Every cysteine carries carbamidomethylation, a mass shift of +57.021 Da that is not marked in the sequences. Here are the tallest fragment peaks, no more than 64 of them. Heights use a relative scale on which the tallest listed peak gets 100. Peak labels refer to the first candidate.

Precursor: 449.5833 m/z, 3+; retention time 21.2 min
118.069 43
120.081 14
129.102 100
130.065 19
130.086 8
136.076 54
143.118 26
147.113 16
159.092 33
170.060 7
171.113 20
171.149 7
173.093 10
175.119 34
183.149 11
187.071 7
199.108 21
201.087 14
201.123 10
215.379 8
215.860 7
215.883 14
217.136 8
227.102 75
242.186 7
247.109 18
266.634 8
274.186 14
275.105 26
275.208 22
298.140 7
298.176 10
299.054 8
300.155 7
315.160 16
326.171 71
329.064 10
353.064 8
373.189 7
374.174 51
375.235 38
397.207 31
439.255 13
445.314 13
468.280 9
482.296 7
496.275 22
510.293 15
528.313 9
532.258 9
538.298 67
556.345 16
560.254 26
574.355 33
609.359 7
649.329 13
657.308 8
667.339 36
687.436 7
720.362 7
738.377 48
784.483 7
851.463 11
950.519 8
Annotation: [(326.171, "internal PEV"), (538.298, "y4"), (136.076, "imm(Y)"), (738.377, "y6"), (375.235, "y3"), (667.339, "y5"), (175.119, "y1"), (397.207, "b4"), (143.118, "a2"), (496.275, "b5"), (171.113, "b2"), (510.293, "internal PEVIA"), (274.186, "y2"), (439.255, "internal PEVI"), (649.329, "y5-H2O"), (851.463, "y7"), (468.280, "a5"), (609.359, "b6"), (298.140, "internal APE"), (720.362, "y6-H2O")]
Sequence: VAPEVIAEYTVR [secure]
Precursor mass error: +2.9 ppm | Intensity explained: 41% | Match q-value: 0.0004 | From protein: Fructose-bisphosphate aldolase (LOC100825584, I1HUD0) | Protein's organism: Brachypodium distachyon

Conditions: The analysed material came from Brachypodium distachyon. Conditions of this sample: material: leaf; health: healthy; extract: co-immunoprecipitation eluate, in-gel trypsin digest. Protease for the digest: trypsin. Which instrument and fragmentation? Q Exactive HF and HCD.